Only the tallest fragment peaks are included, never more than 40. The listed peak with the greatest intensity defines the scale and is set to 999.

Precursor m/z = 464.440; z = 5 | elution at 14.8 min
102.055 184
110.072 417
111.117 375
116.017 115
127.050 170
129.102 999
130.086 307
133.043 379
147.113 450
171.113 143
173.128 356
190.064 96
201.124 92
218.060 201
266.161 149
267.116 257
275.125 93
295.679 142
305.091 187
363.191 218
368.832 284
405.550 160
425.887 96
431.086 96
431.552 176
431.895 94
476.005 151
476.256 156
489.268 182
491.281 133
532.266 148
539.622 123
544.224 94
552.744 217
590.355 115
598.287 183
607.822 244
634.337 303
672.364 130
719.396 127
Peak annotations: E immonium = 102.055, H immonium = 110.072, y1-H2O = 129.102, y1-NH3 = 130.086, a1 = 133.043, y1 = 147.113, internal-LG = 171.113, internal-SL-CO = 173.128, a2 = 190.064, internal-SL = 201.124, b2 = 218.060, internal-HK = 266.161, internal-HH = 275.125, y5++ = 295.679, b3 = 305.091, y3 = 363.191, y12+++ = 405.550, y4 = 491.281, y15+++ = 539.622, y5 = 590.355, y12++ = 607.822, y18+++ = 634.337, y6 = 719.396
Candidates, best first:
- C(+57.02)GSLGNIHHKPGGGQVEVKSEK	90%
Intensity explained: 66%; Bonds covered: 10 of 21; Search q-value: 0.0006; From protein: Microtubule-associated protein tau (MAPT, P10636); Position in protein: 639-660; Neutral mass: 2317.164 Da

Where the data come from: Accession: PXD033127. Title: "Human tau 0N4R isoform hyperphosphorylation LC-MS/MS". Species of origin: Homo sapiens. Conditions of this sample: material: recombinant tau 0N4R protein; genotype: wild type tau; treatment: PKA then SAPK4 phosphorylation. Protease used: trypsin. Recorded on Q Exactive.